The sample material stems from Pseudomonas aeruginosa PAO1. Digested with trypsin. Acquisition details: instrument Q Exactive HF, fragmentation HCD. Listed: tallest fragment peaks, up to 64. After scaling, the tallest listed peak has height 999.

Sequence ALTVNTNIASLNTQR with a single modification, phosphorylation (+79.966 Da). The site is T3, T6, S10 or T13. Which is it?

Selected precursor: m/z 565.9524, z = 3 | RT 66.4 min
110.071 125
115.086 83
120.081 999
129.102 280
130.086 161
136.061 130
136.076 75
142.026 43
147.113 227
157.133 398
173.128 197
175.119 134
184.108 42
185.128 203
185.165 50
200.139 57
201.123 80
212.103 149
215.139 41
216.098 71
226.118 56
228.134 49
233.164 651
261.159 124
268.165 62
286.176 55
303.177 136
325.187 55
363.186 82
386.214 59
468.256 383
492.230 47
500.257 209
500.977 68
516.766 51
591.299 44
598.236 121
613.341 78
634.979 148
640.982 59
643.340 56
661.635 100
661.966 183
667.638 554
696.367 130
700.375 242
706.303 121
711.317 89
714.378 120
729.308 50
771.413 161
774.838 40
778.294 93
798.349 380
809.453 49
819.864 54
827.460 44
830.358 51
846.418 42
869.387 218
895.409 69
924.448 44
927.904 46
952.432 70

Take y4 at 598.236 and y5 at 711.317: this evidence fits T13 and not S10. Localization to T13 is in line with y4 at 598.236, y6 at 798.349 and y7 at 869.387; localization to T6 is not. Looking at y4 at 598.236, y6 at 798.349 and y7 at 869.387, the match is with T13, not with T3. The peptide is ALTVNTNIASLNT(ph)QR, with the modification on T13.

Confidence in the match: very strong, 99%
Labelled peaks:
a2	157.133
y1	175.119
b2	185.128
b3-H2O	268.165
b3	286.176
y2	303.177
y3-H3PO4	386.214
y4-H3PO4	500.257
y4	598.236
y5-H3PO4	613.341
b7-H2O	696.367
y6-H3PO4	700.375
y5	711.317
b7	714.378
y7-H3PO4	771.413
y6	798.349
b8-H2O	809.453
b8	827.460
y7	869.387